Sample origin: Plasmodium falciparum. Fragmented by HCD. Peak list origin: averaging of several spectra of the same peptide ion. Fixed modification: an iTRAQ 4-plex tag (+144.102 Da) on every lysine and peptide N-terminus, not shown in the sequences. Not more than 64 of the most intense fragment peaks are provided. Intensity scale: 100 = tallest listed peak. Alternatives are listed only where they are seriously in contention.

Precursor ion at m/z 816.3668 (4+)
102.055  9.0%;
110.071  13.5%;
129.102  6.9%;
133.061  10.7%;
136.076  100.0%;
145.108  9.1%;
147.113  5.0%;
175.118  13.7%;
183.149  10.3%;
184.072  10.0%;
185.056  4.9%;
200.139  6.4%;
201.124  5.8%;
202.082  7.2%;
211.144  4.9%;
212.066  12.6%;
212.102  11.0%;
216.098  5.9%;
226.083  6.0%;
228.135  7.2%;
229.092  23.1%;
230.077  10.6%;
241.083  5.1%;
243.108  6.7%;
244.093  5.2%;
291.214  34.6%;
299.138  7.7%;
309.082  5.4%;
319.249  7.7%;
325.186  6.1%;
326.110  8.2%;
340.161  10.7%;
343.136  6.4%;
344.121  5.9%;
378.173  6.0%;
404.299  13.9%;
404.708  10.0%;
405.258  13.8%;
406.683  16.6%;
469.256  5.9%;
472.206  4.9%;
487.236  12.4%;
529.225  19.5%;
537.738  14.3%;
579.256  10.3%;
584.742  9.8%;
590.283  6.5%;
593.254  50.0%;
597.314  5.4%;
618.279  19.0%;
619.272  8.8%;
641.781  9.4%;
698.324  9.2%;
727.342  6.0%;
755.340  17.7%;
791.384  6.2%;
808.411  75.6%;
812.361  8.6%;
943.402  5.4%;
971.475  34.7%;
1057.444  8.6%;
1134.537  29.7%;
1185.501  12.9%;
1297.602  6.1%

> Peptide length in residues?
Residues: 25.

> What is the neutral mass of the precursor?
3261.438 Da, found by subtracting 1.00728 from the m/z and multiplying the difference by 4.

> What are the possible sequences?
NNNMHGMNQPINNNNNYYYPNQFFR, probability 99%

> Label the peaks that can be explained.
y(1) at 175.118, y(3) at 469.256, y(4) at 597.314, y(6) at 808.411, y(6)++ at 404.708, y(7) at 971.475, y(8) at 1134.537, y(9) at 1297.602, b(3) at 487.236, b(4) at 618.279, b(5) at 755.340, b(5)++ at 378.173, b(6) at 812.361, b(6)++ at 406.683, b(7) at 943.402, b(7)++ at 472.206, b(8) at 1057.444, b(8)++ at 529.225, b(9) at 1185.501, b(9)++ at 593.254, b(10)++ at 641.781, b(11)++ at 698.324, y(6)-NH3 at 791.384, b(9)-NH3++ at 584.742, a(4) at 590.283, a(5) at 727.342, int PI-CO at 183.149, int IN-CO at 200.139, int PI at 211.144, int PN at 212.102, int IN at 228.135, int NN at 229.092, int NQ at 243.108, int PIN at 325.186, int NQP at 340.161, int NNN at 343.136, Imm-H at 110.071, Imm-Y at 136.076, tag ion at 145.108, b(4) iso1 at 619.272

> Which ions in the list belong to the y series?
y1, y3, y4, y6, y7, y8 and y9.

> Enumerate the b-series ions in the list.
b3, b4, b5, b6, b7, b8, b9, b10 and b11.